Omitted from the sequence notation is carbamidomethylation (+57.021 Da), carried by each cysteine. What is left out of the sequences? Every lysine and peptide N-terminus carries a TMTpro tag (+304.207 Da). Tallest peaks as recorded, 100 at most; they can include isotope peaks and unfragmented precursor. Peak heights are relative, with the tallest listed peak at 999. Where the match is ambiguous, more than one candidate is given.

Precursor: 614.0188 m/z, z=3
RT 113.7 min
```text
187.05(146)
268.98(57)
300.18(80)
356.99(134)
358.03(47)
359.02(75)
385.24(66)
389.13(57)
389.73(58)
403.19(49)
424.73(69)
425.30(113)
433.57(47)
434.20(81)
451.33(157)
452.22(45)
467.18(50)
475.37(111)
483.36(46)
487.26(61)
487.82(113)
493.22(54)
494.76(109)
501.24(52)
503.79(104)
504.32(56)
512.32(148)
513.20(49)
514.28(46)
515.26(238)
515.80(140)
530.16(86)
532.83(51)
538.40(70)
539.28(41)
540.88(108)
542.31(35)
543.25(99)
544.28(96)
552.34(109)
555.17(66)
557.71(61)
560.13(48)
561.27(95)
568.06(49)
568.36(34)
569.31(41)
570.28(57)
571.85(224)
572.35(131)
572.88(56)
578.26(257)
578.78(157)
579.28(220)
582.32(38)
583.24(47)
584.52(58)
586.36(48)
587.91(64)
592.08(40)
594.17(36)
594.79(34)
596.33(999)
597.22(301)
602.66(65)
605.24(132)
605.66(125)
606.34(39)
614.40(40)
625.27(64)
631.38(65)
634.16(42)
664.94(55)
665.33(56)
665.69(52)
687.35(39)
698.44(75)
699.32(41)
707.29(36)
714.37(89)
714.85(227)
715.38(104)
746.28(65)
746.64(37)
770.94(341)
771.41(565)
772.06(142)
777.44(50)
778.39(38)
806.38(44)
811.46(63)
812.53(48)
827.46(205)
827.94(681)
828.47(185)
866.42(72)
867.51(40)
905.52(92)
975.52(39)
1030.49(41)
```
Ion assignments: {"187.05": "y2+ +PA", "300.18": "y3+ +L", "512.32": "y5+ +VI", "583.24": "y6+ +A", "698.44": "y7+ +D", "811.46": "y8+ +I", "434.20": "b1+ +E", "866.42": "b5+", "571.85": "b7++ +YI", "714.85": "b10++ +DAV", "771.41": "b11++ +I", "827.94": "b12++ +L", "513.20": "y5+ isotope", "699.32": "y7+ isotope", "867.51": "b5+ isotope"}
Top candidate: EFLTAYIDAVILPA (prob. 0.90)
Mods: only the fixed ones; Calculated monoisotopic mass: 1839.0354 Da; Backbone bonds with an ion: 9 of 13; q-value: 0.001; Protein match: Transcriptional regulator, TetR family (KY5_3367c, A0A291QA88); Location: 180-193; Precursor neutral mass: 1839.035 Da; Termini: one end was not made by the enzyme; Order not shown by the fragments: F2-A5, P13-A14

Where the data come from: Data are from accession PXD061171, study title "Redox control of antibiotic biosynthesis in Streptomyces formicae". Species of origin: Streptomyces formicae. Experimental condition: material: whole-cell biomass; medium: SFM agar; time: 5 days growth. Enzyme used for proteolysis: trypsin. How were the spectra acquired? On Orbitrap Eclipse, using CID. Fragments were measured at unit resolution, so match them within 0.5 m/z.